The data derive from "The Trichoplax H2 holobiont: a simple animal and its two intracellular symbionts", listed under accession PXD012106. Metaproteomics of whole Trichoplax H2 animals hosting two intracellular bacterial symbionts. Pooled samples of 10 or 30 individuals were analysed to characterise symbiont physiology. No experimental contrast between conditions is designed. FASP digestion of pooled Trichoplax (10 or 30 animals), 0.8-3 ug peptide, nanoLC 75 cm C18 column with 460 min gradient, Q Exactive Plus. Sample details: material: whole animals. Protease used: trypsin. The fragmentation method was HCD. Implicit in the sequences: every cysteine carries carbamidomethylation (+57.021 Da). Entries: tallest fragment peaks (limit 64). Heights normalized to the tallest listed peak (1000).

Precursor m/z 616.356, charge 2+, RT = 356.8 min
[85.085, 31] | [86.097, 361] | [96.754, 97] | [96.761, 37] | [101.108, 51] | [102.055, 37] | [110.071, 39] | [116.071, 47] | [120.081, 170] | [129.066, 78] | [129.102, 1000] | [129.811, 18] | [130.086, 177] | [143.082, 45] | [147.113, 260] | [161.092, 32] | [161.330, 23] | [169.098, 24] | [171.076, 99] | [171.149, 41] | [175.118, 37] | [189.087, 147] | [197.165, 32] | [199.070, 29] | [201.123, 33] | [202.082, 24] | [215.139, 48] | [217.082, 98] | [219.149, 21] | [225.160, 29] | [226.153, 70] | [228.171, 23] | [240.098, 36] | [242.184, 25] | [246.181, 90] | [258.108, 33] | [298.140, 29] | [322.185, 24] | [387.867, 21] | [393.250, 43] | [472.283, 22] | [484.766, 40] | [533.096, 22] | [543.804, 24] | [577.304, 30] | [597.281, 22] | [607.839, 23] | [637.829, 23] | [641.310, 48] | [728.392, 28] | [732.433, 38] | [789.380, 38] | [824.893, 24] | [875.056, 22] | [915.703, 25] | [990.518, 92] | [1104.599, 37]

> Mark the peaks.
y1+ +K: 147.113
y2+ +V: 246.181
y3+ +F: 393.250
y6+ +NPK: 732.433
y8+ +EE: 990.518
b2+ +KL: 242.184
y1-H2O+: 129.102
y1-NH3+: 130.086
y2-H2O+: 228.171
y9-NH3++: 543.804
b2-NH3+: 225.160
b5-NH3+: 597.281
b8-H2O++: 484.766
a1+: 101.108
precursor-NH3++: 607.839
immonium L/I: 86.097
immonium E: 102.055
immonium F: 120.081

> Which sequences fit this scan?
KLEENPKFVK (very high)